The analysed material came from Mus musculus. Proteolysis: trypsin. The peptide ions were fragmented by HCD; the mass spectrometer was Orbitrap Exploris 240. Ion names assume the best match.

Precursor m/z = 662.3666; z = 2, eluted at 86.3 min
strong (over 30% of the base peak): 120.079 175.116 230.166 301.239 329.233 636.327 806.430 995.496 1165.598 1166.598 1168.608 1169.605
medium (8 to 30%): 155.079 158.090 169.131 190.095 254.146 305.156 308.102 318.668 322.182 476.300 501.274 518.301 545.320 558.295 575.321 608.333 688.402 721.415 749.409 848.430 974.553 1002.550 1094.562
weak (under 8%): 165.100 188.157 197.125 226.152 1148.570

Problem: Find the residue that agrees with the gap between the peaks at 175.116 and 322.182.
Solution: The spacing comes out at 147.066. That corresponds to phenylalanine (F), residue mass 147.068.

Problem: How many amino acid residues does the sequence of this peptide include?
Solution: 9 residues long.

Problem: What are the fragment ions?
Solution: 175.116 (y1 +R), 322.182 (y2 +F), 518.301 (y4 +PV), 575.321 (y5 +G), 688.402 (y6 +I), 848.430 (y7 +C[+57.0215]), 995.496 (y8 +F), 329.233 (b1 +[+229.1629]-V), 476.300 (b2 +F), 636.327 (b3 +C[+57.0215]), 749.409 (b4 +I), 806.430 (b5 +G), 1002.550 (b7 +PV), 158.090 (y1-NH3), 305.156 (y2-NH3), 501.274 (y4-NH3), 558.295 (y5-NH3), 301.239 (a1), 608.333 (a3), 721.415 (a4), 974.553 (a7), 155.079 (internal-GP), 169.131 (internal-PV-CO), 197.125 (internal-PV), 254.146 (internal-GPV), 308.102 (internal-FC[+57.0215]), 120.079 (imm F), 230.166 (tag ion)

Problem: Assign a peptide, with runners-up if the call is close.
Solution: [+229.1629]-VFC[+57.0215]IGPVFR
Conf.: high
Competing matches: nothing close

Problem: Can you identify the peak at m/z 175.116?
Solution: The ion y1 gives the peak at m/z 175.116; it corresponds to the last residue (R), charge 1+.